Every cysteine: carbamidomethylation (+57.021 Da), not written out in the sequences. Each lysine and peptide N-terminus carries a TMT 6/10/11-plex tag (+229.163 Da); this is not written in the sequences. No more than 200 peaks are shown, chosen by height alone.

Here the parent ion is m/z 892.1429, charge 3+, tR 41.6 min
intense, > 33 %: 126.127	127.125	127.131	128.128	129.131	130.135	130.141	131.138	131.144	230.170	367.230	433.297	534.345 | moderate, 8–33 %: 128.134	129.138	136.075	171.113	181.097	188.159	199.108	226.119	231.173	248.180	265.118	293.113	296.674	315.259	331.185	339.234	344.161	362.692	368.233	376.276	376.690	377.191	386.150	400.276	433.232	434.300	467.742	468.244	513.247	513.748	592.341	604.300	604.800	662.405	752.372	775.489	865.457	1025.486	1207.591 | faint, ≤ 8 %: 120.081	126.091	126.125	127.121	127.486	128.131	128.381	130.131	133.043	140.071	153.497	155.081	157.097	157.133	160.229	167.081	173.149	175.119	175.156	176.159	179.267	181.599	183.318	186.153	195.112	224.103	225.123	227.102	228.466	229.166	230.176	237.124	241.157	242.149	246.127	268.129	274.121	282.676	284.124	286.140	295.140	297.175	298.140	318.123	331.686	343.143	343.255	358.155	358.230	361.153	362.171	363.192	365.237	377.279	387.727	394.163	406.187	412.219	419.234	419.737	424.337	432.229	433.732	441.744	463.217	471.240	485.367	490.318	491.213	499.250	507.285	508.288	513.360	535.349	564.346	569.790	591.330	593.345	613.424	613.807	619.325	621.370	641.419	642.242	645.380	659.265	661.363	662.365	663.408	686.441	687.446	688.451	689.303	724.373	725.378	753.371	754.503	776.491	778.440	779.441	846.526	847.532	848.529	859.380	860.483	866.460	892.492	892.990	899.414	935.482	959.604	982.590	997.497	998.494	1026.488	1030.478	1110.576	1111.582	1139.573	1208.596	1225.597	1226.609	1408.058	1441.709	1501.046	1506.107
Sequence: HPQCLCLSPTYELALQTGK (confidence 99%)
Modified residues: only the fixed ones; Theoretical neutral mass: 2673.4024 Da; Precursor error: +1.7 ppm; Intensity explained: 69%; Cleavages seen: 14 of 18; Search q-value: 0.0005
Fragment assignments: 230.170 intact tag, 367.230 b1, 130.135 tag reporter, 128.128 tag reporter, 127.131 tag reporter, 130.141 tag reporter, 131.138 tag reporter, 131.144 tag reporter, 127.125 tag reporter, 534.345 y3, 126.127 tag reporter, 433.297 y2, 129.131 tag reporter, 128.134 tag reporter, 129.138 tag reporter, 376.690 b4++, 376.276 y1, 339.234 a1, 433.232 b5++, 136.075 immonium Y, 662.405 y4, 513.247 b6++, 377.191 b4++ M+1, 231.173 intact tag M+1, 592.341 b3, 386.150 PQC internal, 775.489 y5, 296.674 b3++, 1025.486 b6, 368.233 b1 M+1, 604.300 b8-H2O++, 865.457 b5, 604.800 b8-H2O++ M+1, 344.161 PTY-H2O internal, 513.748 b6++ M+1, 752.372 b4, 1207.591 b8-H2O, 434.300 y2 M+1, 133.043 immonium C(cam), 433.732 b5++ M+1, 663.408 y4 M+1, 645.380 y4-NH3, 535.349 y3 M+1, 343.143 CLS-H2O internal, 866.460 b5 M+1, 846.526 y6, 268.129 SPT-H2O internal, 776.491 y5 M+1, 1026.488 b6 M+1, 1208.596 b8-H2O M+1, 569.790 b7++, 491.213 PTYE internal, 564.346 a3, 724.373 a4, 1225.597 b8, 593.345 b3 M+1, 362.171 PTY internal, 130.131 tag reporter, 361.153 CLS internal, 998.494 b15-NH3++, 997.497 a6, 848.529 y6 M+2, 128.131 tag reporter, 753.371 b4 M+1, 847.532 y6 M+1, 297.175 b3++ M+1, 659.265 PQCLC internal, 377.279 y1 M+1, 725.378 a4 M+1, 959.604 y7, 127.121 tag reporter, 394.163 TYE internal, 286.140 SPT internal, 126.125 tag reporter

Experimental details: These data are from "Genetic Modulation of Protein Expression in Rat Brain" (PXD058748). Organism(s): Rattus norvegicus. The sample: material: whole brain. The digesting enzyme was trypsin. Instrument: Orbitrap Fusion (fragmentation by HCD).